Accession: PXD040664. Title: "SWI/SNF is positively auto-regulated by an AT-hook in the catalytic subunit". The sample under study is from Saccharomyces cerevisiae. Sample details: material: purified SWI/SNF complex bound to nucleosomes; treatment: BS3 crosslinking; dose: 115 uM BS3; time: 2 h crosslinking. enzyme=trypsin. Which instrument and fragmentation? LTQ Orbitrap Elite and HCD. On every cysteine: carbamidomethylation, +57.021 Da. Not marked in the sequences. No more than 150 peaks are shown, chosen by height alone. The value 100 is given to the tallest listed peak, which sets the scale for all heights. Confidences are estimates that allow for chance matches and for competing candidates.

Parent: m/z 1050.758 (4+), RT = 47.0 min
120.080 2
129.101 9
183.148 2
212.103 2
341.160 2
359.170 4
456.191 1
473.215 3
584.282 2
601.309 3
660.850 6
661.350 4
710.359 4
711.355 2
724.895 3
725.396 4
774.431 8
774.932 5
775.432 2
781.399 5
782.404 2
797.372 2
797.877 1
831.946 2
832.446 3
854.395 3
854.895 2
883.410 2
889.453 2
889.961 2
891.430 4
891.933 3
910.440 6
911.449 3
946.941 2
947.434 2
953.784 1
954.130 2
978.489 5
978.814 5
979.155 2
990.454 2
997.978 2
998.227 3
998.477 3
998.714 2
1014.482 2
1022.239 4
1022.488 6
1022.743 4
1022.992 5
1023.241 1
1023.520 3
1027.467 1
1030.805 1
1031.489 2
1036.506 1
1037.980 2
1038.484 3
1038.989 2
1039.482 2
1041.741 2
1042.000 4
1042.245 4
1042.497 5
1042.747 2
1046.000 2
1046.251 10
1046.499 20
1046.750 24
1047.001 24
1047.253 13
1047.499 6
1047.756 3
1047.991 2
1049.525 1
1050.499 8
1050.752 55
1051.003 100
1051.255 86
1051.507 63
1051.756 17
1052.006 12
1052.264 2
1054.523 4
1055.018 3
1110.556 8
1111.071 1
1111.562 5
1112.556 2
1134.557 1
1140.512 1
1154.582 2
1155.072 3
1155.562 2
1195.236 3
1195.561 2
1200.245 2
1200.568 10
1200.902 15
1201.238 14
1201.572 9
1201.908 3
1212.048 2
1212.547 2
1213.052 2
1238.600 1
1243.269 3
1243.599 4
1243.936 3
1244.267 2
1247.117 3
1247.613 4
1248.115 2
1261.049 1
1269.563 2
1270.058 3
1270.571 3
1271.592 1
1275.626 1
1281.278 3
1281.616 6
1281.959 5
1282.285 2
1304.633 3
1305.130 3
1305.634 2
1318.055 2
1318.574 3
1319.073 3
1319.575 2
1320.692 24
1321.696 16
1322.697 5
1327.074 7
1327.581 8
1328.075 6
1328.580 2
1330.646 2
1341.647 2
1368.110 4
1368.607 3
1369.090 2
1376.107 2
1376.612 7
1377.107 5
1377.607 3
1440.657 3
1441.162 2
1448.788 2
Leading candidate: NPFNKPNIETGENHN(+0.98)GQSISNEN(+0.98)DVKPISIEAPQFYR
Confidence in the match: 60%
Other possibilities: NPFNKPNIETGEN(+0.98)HNGQSISNEN(+0.98)DVKPISIEAPQFYR (confidence 15%); NPFNKPN(+0.98)IETGENHNGQSISNEN(+0.98)DVKPISIEAPQFYR (confidence 10%); something unlisted (confidence 15%)
Too few site-determining ions to place the modification firmly.
Protein: SWI/SNF complex subunit SWI3 (SWI3, P32591)
Protein positions: 785-821
Observed mass: 4199.003 Da
Peaks accounted for (first sequence): imm. F 120.080 | b2 212.103 | b3-H2O 341.160 | b3 359.170 | b4-NH3 456.191 | b4 473.215 | b5-NH3 584.282 | b5 601.309 | y11(2+) 660.850 | y11(2+) isotope 661.350 | y5 710.359 | y12(2+) 724.895 | y12(2+) isotope 725.396 | y13(2+) 774.431 | y13(2+) isotope 774.932 | y13(2+) 2nd isotope 775.432 | y6 781.399 | y6 isotope 782.404 | y14(2+) 831.946 | y14(2+) isotope 832.446 | b15(2+) 854.395 | b15(2+) isotope 854.895 | y15(2+) 889.453 | y15(2+) isotope 889.961 | y7 910.440 | y7 isotope 911.449 | b17(2+) 946.941 | b17(2+) isotope 947.434 | b18(2+) 990.454 | y35(4+) 997.978 | y35(4+) isotope 998.227 | y35(4+) 2nd isotope 998.477 | y36(4+) 1022.239 | y36(4+) isotope 1022.488 | y36(4+) 2nd isotope 1022.743 | y36(4+) 3rd isotope 1022.992 | y8 1023.520 | b28(3+) 1030.805 | b9-H2O 1036.506 | b19-H2O(2+) 1037.980 | b19-NH3(2+) 1038.484 | b19-NH3(2+) isotope 1038.989 | b19-NH3(2+) 2nd isotope 1039.482 | y18-NH3(2+) 1046.000 | p-H2O(4+) 1046.251 | p-NH3(4+) 1046.499 | p-NH3(4+) isotope 1046.750 | p-NH3(4+) 2nd isotope 1047.001 | p-NH3(4+) 3rd isotope 1047.253 | p(4+) 1050.752 | p(4+) isotope 1051.003 | p(4+) 2nd isotope 1051.255 | p(4+) 3rd isotope 1051.507 | b9 1054.523 | y9 1110.556 | y19(2+) 1111.071 | y9 isotope 1111.562 | y9 2nd isotope 1112.556 | y20(2+) 1154.582 | y32(3+) 1200.568 | y32(3+) isotope 1200.902 | y32(3+) 2nd isotope 1201.238 | y32(3+) 3rd isotope 1201.572 | b22(2+) 1212.048 | b22(2+) isotope 1212.547 | b22(2+) 2nd isotope 1213.052 | y22-NH3(2+) 1238.600 | y33(3+) 1243.269 | y33(3+) isotope 1243.599 | y33(3+) 2nd isotope 1243.936 | y33(3+) 3rd isotope 1244.267 | y22(2+) 1247.117 | y22(2+) isotope 1247.613 | y22(2+) 2nd isotope 1248.115 | b23-NH3(2+) 1261.049 | b23(2+) 1269.563 | b23(2+) isotope 1270.058 | y34(3+) 1281.278 | y34(3+) isotope 1281.616 | y34(3+) 2nd isotope 1281.959 | y34(3+) 3rd isotope 1282.285 | y23(2+) 1304.633 | y23(2+) isotope 1305.130 | y23(2+) 2nd isotope 1305.634 | b24-H2O(2+) 1318.055 | b24-NH3(2+) 1318.574 | b24-NH3(2+) isotope 1319.073 | b24-NH3(2+) 2nd isotope 1319.575 | y11 1320.692 | y11 isotope 1321.696 | y11 2nd isotope 1322.697 | b24(2+) 1327.074 | b24(2+) isotope 1327.581 | b24(2+) 2nd isotope 1328.075 | b24(2+) 3rd isotope 1328.580 | b12 1341.647 | b25-NH3(2+) 1368.110 | b25-NH3(2+) isotope 1368.607 | b25(2+) 1376.612 | b25(2+) isotope 1377.107 | b25(2+) 2nd isotope 1377.607 | b26(2+) 1440.657 | b26(2+) isotope 1441.162 | y12 1448.788